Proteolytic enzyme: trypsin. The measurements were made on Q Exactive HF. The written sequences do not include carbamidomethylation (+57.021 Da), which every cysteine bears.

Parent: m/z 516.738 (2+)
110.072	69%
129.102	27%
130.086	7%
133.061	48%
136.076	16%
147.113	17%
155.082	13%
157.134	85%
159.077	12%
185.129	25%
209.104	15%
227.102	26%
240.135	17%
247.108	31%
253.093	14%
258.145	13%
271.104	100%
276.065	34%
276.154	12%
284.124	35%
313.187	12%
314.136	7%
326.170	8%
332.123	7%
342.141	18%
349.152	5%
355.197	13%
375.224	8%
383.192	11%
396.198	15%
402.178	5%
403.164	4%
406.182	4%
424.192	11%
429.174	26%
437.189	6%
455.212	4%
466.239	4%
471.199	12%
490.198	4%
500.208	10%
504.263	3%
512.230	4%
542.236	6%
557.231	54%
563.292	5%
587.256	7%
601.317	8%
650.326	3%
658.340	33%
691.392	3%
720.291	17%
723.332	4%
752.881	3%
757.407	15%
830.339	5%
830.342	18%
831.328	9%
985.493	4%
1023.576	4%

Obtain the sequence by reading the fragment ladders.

With a charge of 2+, the precursor at m/z 516.738 amounts to 1031.461 Da as a neutral molecule.

With water plus a proton (19.018) as the starting point, the y ladder from the C-terminus reads:
y2 271.104: +252.086 = a gap that may be D + H (this step gives no order)
y3 342.141: +71.037 = A
y4 429.174: +87.033 = S
y5 500.208: +71.034 = A
y6 557.231: +57.023 = G
y7 720.291: +163.060 = Y
Last y -> MH+ (whole peptide): 312.18 = a gap of unknown composition

Starting from a proton (1.007), the b series reads from the N-terminus:
b2 185.129: +184.122 = a gap that may be A + L/I (this step gives no order)
b3 313.187: +128.058 = Q

Result: {184.122}QYGASA{252.086}, incomplete where a mass is shown.

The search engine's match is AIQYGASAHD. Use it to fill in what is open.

184.122: AI, 184.121 by calculation
252.086: HD, 252.086 by calculation
Calculated mass 1031.467 Da; observed 1031.461 Da.

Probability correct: 90%
Peak assignments:
y2: 271.104
y3: 342.141
y4: 429.174
y5: 500.208
y6: 557.231
y7: 720.291
b2: 185.129
b3: 313.187
y2-H2O: 253.093
y8-H2O: 830.342
y8-NH3: 831.328
a2: 157.134
int(AS): 159.077
int(AH): 209.104
int(QYG): 349.152
Imm-H: 110.072
Imm-Y: 136.076